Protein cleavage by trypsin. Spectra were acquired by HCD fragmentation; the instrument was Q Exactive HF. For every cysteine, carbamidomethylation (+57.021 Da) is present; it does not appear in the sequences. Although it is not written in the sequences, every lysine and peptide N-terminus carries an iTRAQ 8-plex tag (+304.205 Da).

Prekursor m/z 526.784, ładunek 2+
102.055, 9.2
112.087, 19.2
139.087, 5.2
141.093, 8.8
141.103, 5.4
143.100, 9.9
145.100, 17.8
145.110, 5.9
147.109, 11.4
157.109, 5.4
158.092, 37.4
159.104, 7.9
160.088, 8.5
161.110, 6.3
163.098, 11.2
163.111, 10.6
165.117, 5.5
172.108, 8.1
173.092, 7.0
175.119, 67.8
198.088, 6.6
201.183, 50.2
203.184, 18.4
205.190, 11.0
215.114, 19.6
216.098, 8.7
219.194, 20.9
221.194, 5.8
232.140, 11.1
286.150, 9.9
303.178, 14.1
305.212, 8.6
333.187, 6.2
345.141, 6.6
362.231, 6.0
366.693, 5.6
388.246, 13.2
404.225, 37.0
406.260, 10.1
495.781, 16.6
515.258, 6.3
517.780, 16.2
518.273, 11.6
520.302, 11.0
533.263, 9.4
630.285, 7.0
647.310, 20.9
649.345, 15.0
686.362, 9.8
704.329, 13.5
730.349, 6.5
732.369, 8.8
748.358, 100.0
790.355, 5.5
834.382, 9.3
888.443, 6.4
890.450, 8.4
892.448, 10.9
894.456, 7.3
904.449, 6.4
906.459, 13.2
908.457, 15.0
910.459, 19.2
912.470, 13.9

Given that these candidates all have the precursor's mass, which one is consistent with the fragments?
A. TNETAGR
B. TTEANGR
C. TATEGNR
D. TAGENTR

The answer is TNETAGR, option A.

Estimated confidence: 99%
Fragment assignments: 102.055 [immonium E], 112.087 [immonium R-NH3], 157.109 [y1-H2O], 158.092 [y1-NH3], 175.119 [y1], 215.114 [y2-NH3], 232.140 [y2], 286.150 [y3-NH3], 303.178 [y3], 305.212 [whole tag], 345.141 [internal NET], 404.225 [y4], 406.260 [b1], 515.258 [y5-H2O], 517.780 [prec-H2O++], 518.273 [prec-NH3++], 520.302 [b2], 533.263 [y5], 630.285 [y6-NH3], 647.310 [y6], 649.345 [b3]